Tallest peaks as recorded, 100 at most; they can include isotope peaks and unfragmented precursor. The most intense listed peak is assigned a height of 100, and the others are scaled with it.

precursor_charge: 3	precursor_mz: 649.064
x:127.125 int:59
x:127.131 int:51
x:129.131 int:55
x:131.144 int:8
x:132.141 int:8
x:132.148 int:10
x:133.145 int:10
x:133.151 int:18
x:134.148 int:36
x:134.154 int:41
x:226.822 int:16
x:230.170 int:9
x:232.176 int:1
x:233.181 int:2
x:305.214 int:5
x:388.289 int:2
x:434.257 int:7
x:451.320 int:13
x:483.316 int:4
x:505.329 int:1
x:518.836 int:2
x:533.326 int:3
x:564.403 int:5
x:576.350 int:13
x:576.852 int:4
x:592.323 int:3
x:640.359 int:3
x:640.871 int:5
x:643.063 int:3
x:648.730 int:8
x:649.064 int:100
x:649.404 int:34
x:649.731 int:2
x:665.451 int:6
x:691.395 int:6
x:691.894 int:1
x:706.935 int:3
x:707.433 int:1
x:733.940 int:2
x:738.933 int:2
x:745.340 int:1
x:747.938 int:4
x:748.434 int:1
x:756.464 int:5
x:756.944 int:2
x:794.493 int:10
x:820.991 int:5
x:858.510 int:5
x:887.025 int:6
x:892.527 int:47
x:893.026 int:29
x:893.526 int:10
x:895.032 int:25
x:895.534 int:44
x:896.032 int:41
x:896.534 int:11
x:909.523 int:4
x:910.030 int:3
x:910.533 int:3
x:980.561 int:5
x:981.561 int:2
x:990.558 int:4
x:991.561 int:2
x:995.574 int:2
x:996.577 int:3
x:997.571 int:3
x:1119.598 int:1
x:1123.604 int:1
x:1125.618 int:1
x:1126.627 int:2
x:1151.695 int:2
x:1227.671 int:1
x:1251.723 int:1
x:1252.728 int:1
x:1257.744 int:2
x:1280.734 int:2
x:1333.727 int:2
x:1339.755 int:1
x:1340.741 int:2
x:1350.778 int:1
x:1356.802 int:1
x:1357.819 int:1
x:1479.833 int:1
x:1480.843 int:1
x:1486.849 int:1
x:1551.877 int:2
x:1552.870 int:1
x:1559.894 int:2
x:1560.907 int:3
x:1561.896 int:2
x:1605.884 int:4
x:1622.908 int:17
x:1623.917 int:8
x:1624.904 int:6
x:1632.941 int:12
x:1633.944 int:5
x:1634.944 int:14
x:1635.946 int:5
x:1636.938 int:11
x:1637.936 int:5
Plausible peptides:
1. [TMTpro]-EVK[TMTpro]ADETLK[TMTpro]: 0.99
Modifications: a TMTpro tag on the N-terminus, a TMTpro tag on K3 and a TMTpro tag on K9
Molecular formula: C68[13C]21H152N14[15N]6O26
Calculated monoisotopic mass: 1944.1713 Da
Cleavages seen: 8 of 8
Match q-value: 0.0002
Organism: Bdellovibrio bacteriovorus
Stretches of unproven order: none
Matched peaks: 127.13 = tag reporter | 127.13 = tag reporter | 129.13 = tag reporter | 131.14 = tag reporter | 132.14 = tag reporter | 132.15 = tag reporter | 133.15 = tag reporter | 133.15 = tag reporter | 134.15 = tag reporter | 134.15 = tag reporter | 305.21 = intact tag | 434.26 = b1 | 451.32 = y1 | 483.32 = b3^2 | 505.33 = a2 | 518.84 = b4^2 | 533.33 = b2 | 564.40 = y2 | 576.35 = b5^2 | 576.85 = b5^2 13C | 640.87 = b6^2 | 643.06 = precursor-18^3 | 649.06 = precursor^3 | 649.40 = precursor^3 13C | 665.45 = y3 | 691.40 = b7^2 | 691.89 = b7^2 13C | 706.94 = y7^2 | 707.43 = y7^2 13C | 738.93 = b8-18^2 | 747.94 = b8^2 | 748.43 = b8^2 13C | 756.46 = y8^2 | 794.49 = y4 | 909.52 = y5 | 910.53 = y5 13C | 980.56 = y6 | 981.56 = y6 13C | 1151.70 = b5 | 1280.73 = b6

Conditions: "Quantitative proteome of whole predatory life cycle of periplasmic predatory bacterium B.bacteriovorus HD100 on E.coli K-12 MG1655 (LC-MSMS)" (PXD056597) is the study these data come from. The sample is from Bdellovibrio bacteriovorus HD100. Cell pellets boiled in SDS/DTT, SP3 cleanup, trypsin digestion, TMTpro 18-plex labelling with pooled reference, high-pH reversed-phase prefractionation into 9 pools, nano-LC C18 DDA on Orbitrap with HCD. Sample conditions: strain: HD100 and K-12 MG1655; material: cell pellet; genotype: wild type; medium: Ca/HEPES buffer. Protein digestion was performed with trypsin. Spectrometer: Orbitrap Fusion Lumos.